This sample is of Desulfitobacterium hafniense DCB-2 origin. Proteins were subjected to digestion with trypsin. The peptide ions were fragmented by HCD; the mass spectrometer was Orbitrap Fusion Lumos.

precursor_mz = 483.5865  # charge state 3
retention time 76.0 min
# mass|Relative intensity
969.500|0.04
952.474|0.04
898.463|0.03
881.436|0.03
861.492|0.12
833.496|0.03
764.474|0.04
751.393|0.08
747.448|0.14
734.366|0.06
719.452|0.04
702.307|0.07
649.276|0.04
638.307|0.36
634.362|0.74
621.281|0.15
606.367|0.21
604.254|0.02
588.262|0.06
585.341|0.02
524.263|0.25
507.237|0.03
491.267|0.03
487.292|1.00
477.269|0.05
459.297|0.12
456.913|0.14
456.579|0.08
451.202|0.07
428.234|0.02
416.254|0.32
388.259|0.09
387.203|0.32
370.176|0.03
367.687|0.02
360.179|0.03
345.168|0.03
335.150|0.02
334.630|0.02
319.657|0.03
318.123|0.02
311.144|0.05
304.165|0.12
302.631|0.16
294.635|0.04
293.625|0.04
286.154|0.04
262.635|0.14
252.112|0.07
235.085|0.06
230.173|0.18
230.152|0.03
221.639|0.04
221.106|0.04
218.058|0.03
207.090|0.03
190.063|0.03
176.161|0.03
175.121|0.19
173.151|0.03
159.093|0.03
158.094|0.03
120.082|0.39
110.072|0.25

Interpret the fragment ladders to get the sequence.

The 3+ precursor at m/z 483.5865 corresponds to a neutral mass of 1447.738 Da.

In the y series, reading runs from the C-terminus and begins at water plus a proton (19.018):
y1 175.121: +156.103 = R
y2 304.165: +129.044 = E
y3 451.202: +147.037 = M(+15.99)
y4 588.262: +137.060 = H
y5 702.307: +114.045 = N
Step from the last y ion to MH+: 746.44 = tentatively C(+57.02) + K(+229.16), after taking off the terminal +229.16, order unknown

b-ion ladder, read starting at the N-terminus, from a single proton (1.007):
b1 416.254: +415.247 = W with the terminal +229.16
b2 487.292: +71.038 = A
b3 634.362: +147.070 = F
b4 747.448: +113.086 = L/I
b5 861.492: +114.044 = N

The match is [TMT6plex]-WAFINHM[Oxidation]ER (calculated mass 1447.723 Da). Note that the steps do not separate L from I.

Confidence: almost certain
Matched peaks: {"imm(H)": 110.072, "imm(F)": 120.082, "y1-NH3": 158.094, "imm(W)": 159.093, "y1": 175.121, "tag ion": 230.173, "internal NH": 252.112, "y4-CH4SO^2+": 262.635, "y2-H2O": 286.154, "y4^2+": 294.635, "y2": 304.165, "y3-CH4SO": 387.203, "a1": 388.259, "b1": 416.254, "y3": 451.202, "a2": 459.297, "b2": 487.292, "b6-NH3^2+": 491.267, "y4-CH4SO": 524.263, "y4": 588.262, "a3": 606.367, "b3": 634.362, "y5-CH4SO": 638.307, "y5": 702.307, "a4": 719.452, "b4": 747.448, "y6-CH4SO": 751.393, "a5": 833.496, "b5": 861.492, "y7-CH4SO": 898.463, "y8-CH4SO": 969.500}